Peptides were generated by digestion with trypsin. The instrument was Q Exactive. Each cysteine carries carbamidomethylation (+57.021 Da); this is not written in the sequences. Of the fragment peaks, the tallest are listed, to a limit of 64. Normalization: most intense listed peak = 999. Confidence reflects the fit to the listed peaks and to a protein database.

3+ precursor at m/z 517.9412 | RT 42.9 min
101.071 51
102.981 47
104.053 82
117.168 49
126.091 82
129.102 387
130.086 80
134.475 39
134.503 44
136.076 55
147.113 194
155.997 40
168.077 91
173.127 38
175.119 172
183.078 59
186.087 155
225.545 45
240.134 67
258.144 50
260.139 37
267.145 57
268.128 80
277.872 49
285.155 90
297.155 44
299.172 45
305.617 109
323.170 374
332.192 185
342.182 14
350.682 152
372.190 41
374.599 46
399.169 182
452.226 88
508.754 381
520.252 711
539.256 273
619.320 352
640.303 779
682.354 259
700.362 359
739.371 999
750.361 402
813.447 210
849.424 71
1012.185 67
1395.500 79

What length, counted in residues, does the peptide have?
Its length is 13 residues.

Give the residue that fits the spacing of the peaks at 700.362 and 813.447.
Gap: 113.085 | Match: leucine or isoleucine (L/I) | Residue mass: 113.084

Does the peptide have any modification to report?
Yes, it has acetylation on K4.

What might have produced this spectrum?
KGEK[+42.0106]NTIVTSYNR - 0.95

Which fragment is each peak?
{"126.091": "K(ac)-NH3 immonium", "136.076": "Y immonium", "175.119": "y1", "285.155": "int. K[+42.0106]N", "297.155": "b3-H2O", "350.682": "b6 2+", "452.226": "y3", "539.256": "y4", "619.320": "y10 2+", "640.303": "y5", "682.354": "b6-H2O", "700.362": "b6", "739.371": "y6", "813.447": "b7"}